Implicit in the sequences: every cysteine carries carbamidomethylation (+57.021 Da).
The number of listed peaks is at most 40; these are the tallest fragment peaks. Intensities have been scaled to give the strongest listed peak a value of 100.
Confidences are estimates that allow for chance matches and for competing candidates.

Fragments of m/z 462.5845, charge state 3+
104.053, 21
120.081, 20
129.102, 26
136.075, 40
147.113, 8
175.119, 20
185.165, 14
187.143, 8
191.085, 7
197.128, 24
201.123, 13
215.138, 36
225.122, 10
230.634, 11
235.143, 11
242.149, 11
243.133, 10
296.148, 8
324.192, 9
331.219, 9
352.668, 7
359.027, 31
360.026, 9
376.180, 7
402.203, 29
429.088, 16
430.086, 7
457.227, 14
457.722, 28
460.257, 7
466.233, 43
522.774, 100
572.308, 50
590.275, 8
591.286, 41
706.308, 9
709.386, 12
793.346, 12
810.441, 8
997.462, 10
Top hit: ELVLQVEDERR - confident
Monoisotopic mass: 1384.7310 Da; Precursor error: +0.5 ppm; Bonds covered: 8 of 10; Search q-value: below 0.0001; Observed mass: 1384.732 Da; Order not fixed by the main ion series: E1-L2, E7-D8
Fragment annotation:
104.053, 21 [none]
120.081, 20 [none]
129.102, 26 [none]
136.075, 40 [none]
147.113, 8 [none]
175.119, 20 [y1]
185.165, 14 [none]
187.143, 8 [none]
191.085, 7 [none]
197.128, 24 [none]
201.123, 13 [none]
215.138, 36 [a2]
225.122, 10 [b2-H2O]
230.634, 11 [y3 2+]
235.143, 11 [none]
242.149, 11 [internal-LQ]
243.133, 10 [b2]
296.148, 8 [none]
324.192, 9 [b3-H2O]
331.219, 9 [y2]
352.668, 7 [y5 2+]
359.027, 31 [none]
360.026, 9 [none]
376.180, 7 [none]
402.203, 29 [y6 2+]
429.088, 16 [none]
430.086, 7 [none]
457.227, 14 [y7-H2O 2+]
457.722, 28 [y7-NH3 2+]
460.257, 7 [y3]
466.233, 43 [y7 2+]
522.774, 100 [y8 2+]
572.308, 50 [y9 2+]
590.275, 8 [none]
591.286, 41 [none]
706.308, 9 [none]
709.386, 12 [none]
793.346, 12 [none]
810.441, 8 [none]
997.462, 10 [none]

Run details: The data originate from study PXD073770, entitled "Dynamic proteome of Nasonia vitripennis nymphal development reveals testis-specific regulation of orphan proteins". Source organism: Nasonia vitripennis. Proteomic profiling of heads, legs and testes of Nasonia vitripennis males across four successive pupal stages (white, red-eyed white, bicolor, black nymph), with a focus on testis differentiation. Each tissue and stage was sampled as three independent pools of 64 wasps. The digestion used trypsin. The measurements were made on Q Exactive HF.